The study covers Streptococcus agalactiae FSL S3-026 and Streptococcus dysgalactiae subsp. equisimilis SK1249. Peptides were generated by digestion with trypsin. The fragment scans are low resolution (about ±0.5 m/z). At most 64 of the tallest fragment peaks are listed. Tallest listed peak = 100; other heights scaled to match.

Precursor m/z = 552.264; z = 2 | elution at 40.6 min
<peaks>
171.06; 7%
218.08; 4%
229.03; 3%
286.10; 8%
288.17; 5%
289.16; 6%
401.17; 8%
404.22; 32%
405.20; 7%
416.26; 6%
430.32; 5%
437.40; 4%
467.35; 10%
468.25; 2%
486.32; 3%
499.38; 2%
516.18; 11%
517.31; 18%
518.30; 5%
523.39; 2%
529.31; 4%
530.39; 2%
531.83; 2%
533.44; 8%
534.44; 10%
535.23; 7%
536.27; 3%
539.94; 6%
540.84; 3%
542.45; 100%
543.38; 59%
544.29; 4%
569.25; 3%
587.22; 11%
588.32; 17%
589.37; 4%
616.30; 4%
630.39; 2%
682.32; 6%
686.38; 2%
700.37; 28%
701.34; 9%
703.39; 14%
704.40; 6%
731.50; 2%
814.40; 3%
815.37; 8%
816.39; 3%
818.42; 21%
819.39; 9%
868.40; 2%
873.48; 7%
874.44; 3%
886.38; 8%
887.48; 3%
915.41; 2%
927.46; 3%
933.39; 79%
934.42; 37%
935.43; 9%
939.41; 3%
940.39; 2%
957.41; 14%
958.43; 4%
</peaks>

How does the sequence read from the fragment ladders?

In neutral form, the 2+ precursor at m/z 552.264 has a mass of 1102.513 Da.

y series, read from the C-terminus, beginning at water plus a proton (19.018):
y2 218.08: +199.06 = a gap, perhaps A + K/Q
y3 289.16: +71.08 = A
y4 404.22: +115.06 = D
y5 517.31: +113.09 = L/I
y6 588.32: +71.01 = A
y7 703.39: +115.07 = D
y8 818.42: +115.03 = D
y9 933.39: +114.97 = D
What is left from the last y ion to MH+: 170.13 = a gap, perhaps A + V, or G + L/I

The b-ion series, read from the N-terminus, with a start of 1.007 (one proton):
b2 171.06: +170.05 = a gap, perhaps A + V, or G + L/I
b3 286.10: +115.04 = D
b4 401.17: +115.07 = D
b5 516.18: +115.01 = D
b6 587.22: +71.04 = A
b7 700.37: +113.15 = L/I
b8 815.37: +115.00 = D
b9 886.38: +71.01 = A
b10 957.41: +71.03 = A
What is left from the last b ion to MH+ less water: 128.10 = K/Q

Combined: [gap 170.05]DDDALDAA(K/Q). These steps give only the mass of each gap. L is written for L/I.

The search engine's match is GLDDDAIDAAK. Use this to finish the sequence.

GL weighs 170.106, for the gap of 170.05.
Its calculated mass is 1102.514 Da, and the precursor gives 1102.513.

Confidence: almost certain
Assignments: 218.08: y2, 289.16: y3, 404.22: y4, 517.31: y5, 588.32: y6, 703.39: y7, 818.42: y8, 933.39: y9, 467.35: y9²⁺, 171.06: b2, 286.10: b3, 401.17: b4, 516.18: b5, 587.22: b6, 700.37: b7, 815.37: b8, 886.38: b9, 957.41: b10, 499.38: y5-H2O, 686.38: y7-NH3, 915.41: y9-H2O, 569.25: b6-H2O, 682.32: b7-H2O, 868.40: b9-H2O, 939.41: b10-H2O, 405.20: y4 iso1, 518.30: y5 iso1, 589.37: y6 iso1, 701.34: b7 iso1, 704.40: y7 iso1, 816.39: b8 iso1, 819.39: y8 iso1, 887.48: b9 iso1, 934.42: y9 iso1, 940.39: b10-H2O iso1, 958.43: b10 iso1